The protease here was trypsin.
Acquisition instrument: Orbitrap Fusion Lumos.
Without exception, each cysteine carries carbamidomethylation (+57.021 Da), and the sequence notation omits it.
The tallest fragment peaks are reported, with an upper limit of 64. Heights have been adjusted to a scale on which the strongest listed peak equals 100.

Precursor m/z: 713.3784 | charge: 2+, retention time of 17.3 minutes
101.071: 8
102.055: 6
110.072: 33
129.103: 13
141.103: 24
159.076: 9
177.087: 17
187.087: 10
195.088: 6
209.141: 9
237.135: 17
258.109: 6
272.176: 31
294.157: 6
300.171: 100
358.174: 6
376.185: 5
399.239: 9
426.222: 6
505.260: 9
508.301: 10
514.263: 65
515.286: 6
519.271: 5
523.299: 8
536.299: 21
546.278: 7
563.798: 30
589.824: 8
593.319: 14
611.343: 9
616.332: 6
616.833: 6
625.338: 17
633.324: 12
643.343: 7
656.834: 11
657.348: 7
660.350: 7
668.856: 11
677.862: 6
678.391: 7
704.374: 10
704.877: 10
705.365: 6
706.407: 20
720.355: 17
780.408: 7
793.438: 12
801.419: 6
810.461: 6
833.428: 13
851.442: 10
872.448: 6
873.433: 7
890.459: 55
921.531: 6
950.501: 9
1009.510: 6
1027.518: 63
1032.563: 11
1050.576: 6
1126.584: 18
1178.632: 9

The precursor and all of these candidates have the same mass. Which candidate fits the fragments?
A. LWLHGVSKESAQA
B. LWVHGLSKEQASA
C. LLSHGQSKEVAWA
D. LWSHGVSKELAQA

B, that is, LWVHGLSKEQASA.

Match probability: 0.99
Fragment assignments: Imm-Q (101.071) | Imm-E (102.055) | Imm-H (110.072) | y2-H2O (159.076) | y2 (177.087) | internal HG (195.088) | internal VH-CO (209.141) | internal VH (237.135) | internal EQ (258.109) | a2 (272.176) | internal VHG (294.157) | b2 (300.171) | y4-H2O (358.174) | y4 (376.185) | b3 (399.239) | y10-H2O(2+) (505.260) | a4 (508.301) | y10(2+) (514.263) | b4 (536.299) | y11(2+) (563.798) | b10(2+) (589.824) | b5 (593.319) | b11-H2O(2+) (616.332) | b11-H2O(2+)+i (616.833) | b11(2+) (625.338) | y6 (633.324) | y12(2+) (656.834) | b12(2+) (668.856) | prec-H2O(2+) (704.374) | prec-H2O(2+)+i (704.877) | b6 (706.407) | y7 (720.355) | b7 (793.438) | y8 (833.428) | y9-H2O (872.448) | y9-NH3 (873.433) | y9 (890.459) | b8 (921.531) | y10-H2O (1009.510) | y10 (1027.518) | b9-H2O (1032.563) | b9 (1050.576) | y11 (1126.584) | b10 (1178.632)